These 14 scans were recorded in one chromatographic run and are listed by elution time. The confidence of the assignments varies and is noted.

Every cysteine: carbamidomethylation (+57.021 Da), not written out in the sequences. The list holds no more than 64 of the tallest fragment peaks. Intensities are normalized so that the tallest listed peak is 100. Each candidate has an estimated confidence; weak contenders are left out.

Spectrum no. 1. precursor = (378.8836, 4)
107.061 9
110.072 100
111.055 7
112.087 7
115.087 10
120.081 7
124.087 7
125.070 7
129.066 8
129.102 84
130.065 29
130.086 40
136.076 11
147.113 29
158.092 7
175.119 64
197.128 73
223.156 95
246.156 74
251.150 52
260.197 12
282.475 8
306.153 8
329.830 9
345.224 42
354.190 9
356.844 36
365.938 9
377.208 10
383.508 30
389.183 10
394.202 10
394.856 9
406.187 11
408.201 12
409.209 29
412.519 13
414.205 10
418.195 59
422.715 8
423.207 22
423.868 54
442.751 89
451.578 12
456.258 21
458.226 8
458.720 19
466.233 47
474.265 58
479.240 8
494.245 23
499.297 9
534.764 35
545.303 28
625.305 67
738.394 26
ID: no confident match

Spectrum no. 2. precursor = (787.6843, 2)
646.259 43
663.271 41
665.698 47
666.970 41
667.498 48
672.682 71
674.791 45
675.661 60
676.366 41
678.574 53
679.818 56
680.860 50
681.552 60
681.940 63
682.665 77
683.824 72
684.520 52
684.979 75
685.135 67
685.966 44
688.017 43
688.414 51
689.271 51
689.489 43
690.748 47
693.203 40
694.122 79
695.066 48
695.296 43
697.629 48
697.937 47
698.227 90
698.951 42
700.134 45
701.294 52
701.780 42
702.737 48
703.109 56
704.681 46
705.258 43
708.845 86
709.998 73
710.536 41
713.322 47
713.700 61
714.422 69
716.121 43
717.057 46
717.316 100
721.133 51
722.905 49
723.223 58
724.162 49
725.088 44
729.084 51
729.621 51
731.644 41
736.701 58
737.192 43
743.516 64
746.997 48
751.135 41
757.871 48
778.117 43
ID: unknown

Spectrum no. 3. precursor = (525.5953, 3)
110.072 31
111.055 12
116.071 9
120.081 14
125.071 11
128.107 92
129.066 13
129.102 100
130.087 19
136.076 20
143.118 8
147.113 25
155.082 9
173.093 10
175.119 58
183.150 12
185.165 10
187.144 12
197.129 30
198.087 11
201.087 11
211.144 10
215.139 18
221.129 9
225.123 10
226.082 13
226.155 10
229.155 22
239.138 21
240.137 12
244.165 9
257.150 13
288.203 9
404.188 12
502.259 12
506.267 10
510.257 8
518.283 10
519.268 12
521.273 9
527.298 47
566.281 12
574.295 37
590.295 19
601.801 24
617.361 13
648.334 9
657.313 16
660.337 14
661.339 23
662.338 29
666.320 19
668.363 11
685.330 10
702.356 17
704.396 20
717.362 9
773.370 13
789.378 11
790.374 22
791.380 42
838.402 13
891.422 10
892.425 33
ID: none found

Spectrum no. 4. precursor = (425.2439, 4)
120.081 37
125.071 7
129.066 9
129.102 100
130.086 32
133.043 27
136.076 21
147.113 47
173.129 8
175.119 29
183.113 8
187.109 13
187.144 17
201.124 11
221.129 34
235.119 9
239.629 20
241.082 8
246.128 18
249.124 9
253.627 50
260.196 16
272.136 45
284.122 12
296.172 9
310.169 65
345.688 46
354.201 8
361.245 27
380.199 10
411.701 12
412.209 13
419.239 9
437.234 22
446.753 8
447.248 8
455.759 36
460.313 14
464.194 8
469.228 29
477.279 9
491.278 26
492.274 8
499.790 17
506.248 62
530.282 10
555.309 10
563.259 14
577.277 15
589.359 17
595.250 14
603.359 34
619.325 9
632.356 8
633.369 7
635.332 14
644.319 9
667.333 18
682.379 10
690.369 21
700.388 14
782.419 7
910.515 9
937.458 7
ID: none found

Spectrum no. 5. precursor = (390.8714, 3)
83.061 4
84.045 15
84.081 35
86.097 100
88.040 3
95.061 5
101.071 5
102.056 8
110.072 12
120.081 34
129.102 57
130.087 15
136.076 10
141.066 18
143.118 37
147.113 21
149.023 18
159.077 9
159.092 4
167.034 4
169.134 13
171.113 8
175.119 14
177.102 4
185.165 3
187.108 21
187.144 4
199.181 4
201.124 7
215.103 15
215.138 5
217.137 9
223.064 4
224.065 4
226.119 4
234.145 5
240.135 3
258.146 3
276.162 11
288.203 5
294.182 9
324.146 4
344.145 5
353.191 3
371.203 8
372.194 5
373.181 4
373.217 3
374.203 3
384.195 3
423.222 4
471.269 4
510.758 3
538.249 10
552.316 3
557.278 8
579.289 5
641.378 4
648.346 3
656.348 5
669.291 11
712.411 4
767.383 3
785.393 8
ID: no reliable match

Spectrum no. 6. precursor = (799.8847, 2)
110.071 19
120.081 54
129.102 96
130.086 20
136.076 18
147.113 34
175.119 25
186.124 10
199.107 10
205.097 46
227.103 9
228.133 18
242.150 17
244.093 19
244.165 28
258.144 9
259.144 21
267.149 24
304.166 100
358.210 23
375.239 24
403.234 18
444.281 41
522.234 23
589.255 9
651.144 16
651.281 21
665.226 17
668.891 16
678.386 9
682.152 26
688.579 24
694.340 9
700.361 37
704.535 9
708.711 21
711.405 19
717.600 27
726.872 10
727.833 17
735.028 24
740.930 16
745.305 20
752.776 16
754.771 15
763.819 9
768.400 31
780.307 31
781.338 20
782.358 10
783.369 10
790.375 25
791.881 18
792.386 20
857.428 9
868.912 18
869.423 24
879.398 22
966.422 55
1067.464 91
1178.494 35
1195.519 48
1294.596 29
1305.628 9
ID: no confident match

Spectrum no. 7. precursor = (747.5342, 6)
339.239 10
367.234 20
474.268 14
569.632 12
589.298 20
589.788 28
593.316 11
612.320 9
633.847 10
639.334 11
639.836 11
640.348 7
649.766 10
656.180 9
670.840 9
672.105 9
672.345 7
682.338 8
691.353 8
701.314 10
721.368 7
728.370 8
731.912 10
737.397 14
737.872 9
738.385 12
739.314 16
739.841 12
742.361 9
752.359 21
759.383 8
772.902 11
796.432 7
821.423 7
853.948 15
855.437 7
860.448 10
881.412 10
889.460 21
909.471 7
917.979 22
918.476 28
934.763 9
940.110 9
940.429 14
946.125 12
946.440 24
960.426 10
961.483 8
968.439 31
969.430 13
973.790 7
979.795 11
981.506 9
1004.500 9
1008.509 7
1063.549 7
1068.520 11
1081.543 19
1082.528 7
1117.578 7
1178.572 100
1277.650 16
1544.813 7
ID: no confident match

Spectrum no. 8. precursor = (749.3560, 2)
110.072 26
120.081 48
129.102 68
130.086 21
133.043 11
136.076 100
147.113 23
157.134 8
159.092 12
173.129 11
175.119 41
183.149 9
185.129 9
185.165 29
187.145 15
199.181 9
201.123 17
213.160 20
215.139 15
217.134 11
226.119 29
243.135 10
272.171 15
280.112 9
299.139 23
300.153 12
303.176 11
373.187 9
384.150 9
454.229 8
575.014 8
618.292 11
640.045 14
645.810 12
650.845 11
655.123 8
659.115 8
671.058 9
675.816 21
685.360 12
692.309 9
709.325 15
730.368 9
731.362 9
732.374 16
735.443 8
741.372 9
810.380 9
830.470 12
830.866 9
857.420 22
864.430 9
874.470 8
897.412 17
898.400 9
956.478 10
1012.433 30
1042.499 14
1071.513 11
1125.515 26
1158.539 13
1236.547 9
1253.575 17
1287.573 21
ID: FPQLDDTSFANSR, probability 90%
Calculated mass: 1496.6896 Da
Error: +5.3 ppm
Order not fixed by the main ion series: D6-N11
Peak assignments:
imm(F): 120.081
y_1: 175.119
a_2: 217.134
b_3: 373.187
internal-PQLD: 454.229
y_11-H2O²⁺: 618.292
y_12²⁺: 675.816
y_8: 897.412
y_9: 1012.433
y_10: 1125.515
b_11: 1236.547
y_11: 1253.575

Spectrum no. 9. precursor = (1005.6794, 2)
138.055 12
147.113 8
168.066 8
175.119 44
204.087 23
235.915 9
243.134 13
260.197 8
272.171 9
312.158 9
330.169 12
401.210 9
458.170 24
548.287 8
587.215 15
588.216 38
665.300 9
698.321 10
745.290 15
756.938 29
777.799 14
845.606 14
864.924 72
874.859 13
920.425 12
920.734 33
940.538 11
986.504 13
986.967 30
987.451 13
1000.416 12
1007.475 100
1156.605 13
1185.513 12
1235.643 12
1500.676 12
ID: no confident match

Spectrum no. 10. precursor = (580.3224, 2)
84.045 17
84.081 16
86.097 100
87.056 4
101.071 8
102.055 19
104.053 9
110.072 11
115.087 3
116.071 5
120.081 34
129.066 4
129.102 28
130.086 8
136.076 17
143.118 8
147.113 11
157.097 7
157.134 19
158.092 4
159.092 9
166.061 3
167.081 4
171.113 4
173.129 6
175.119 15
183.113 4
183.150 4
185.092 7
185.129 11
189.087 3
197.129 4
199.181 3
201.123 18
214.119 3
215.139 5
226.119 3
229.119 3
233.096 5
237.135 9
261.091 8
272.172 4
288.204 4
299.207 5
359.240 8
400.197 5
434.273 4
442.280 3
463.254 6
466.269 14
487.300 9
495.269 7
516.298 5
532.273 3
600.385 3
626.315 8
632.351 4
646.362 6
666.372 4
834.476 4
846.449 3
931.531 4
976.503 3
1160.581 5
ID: not identified

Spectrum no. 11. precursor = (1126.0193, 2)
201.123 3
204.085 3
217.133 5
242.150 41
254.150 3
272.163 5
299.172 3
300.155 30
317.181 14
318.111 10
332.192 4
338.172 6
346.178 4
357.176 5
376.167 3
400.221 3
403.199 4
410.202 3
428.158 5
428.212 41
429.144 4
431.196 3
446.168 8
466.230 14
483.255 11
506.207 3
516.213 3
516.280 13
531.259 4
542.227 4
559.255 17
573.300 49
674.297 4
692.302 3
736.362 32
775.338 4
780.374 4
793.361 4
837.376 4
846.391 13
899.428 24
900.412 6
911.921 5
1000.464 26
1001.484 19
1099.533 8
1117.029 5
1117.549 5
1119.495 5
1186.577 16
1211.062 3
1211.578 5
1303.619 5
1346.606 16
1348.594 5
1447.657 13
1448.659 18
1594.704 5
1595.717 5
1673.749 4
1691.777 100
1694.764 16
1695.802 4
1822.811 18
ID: no reliable match

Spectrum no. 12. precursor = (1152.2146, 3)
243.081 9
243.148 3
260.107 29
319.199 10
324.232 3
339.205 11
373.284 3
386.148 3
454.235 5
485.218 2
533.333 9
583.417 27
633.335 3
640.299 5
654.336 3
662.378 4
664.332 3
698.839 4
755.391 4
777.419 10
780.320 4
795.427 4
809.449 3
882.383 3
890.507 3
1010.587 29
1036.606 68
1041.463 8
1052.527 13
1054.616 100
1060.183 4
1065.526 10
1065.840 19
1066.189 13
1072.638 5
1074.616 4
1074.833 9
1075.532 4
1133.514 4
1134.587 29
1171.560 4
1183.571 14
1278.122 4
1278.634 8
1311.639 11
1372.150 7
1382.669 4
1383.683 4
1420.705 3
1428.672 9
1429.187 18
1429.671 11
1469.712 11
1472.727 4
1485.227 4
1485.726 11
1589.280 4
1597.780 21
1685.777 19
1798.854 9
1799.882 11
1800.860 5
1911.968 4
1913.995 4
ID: unidentified

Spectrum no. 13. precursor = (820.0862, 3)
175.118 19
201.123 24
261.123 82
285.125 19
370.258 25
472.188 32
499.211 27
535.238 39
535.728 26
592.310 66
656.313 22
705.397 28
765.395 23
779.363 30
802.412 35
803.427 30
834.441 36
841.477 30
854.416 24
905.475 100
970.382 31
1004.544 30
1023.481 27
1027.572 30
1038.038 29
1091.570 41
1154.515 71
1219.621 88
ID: no peptide assigned

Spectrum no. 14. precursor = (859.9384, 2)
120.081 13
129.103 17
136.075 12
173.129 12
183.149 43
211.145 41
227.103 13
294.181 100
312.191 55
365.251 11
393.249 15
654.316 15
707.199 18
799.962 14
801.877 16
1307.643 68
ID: no confident match

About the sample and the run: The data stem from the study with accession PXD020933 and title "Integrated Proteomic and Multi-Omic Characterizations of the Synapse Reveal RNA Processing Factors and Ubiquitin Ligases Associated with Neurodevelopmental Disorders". The study covers Homo sapiens and Mus musculus. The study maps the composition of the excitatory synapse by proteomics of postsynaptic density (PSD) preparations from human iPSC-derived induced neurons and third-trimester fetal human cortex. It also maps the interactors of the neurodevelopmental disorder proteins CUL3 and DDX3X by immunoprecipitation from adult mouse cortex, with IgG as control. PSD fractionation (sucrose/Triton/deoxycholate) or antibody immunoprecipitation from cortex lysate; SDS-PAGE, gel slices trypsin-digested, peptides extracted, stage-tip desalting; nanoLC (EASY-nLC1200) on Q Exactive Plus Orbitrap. Recorded for this sample: strain: hiPSC-derived induced neurons; material: induced neurons; time: 3 weeks; extract: postsynaptic density fraction. Digestion enzyme: trypsin. For these spectra the fragmentation method was HCD.